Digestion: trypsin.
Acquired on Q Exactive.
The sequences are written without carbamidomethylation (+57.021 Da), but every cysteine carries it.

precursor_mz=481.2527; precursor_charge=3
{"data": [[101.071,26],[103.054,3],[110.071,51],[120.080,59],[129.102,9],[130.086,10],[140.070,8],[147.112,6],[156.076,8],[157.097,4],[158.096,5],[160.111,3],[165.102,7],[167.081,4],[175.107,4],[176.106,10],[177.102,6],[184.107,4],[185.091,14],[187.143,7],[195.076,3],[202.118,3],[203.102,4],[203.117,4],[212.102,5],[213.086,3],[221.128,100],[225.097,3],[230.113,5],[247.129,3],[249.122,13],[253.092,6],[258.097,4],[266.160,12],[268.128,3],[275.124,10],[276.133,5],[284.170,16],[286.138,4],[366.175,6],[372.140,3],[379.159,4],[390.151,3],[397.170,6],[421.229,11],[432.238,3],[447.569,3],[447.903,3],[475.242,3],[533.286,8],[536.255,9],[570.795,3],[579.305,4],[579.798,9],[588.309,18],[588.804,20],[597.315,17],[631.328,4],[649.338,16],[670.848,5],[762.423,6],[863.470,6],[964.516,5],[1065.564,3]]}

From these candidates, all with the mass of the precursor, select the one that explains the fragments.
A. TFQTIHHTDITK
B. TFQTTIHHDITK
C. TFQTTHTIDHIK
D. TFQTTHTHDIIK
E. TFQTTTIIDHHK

TFQTTTIIDHHK, listed as E.

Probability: 99%
Identified fragments:
  101.071 imm Q
  110.071 imm H
  120.080 imm F
  129.102 y(1)-H2O
  130.086 y(1)-NH3
  147.112 y(1)
  175.107 internal TT-CO
  185.091 internal TT-H2O
  202.118 internal QT-CO
  203.102 internal TT
  212.102 internal QT-H2O
  221.128 a(2)
  225.097 internal DH-CO
  230.113 internal QT
  247.129 internal HH-CO
  249.122 b(2)
  253.092 internal DH
  266.160 y(2)-H2O
  275.124 internal HH
  276.133 internal FQ
  284.170 y(2)
  366.175 internal IDH
  390.151 internal DHH
  421.229 y(3)
  432.238 y(7)^2+
  447.569 y(11)^3+
  447.903 y(11)^3+ 13C
  475.242 parent-H2O^3+
  533.286 y(9)^2+
  536.255 y(4)
  588.309 y(10)-H2O^2+
  588.804 y(10)-NH3^2+
  597.315 y(10)^2+
  631.328 y(5)-H2O
  649.338 y(5)
  670.848 y(11)^2+
  762.423 y(6)
  863.470 y(7)
  964.516 y(8)
  1065.564 y(9)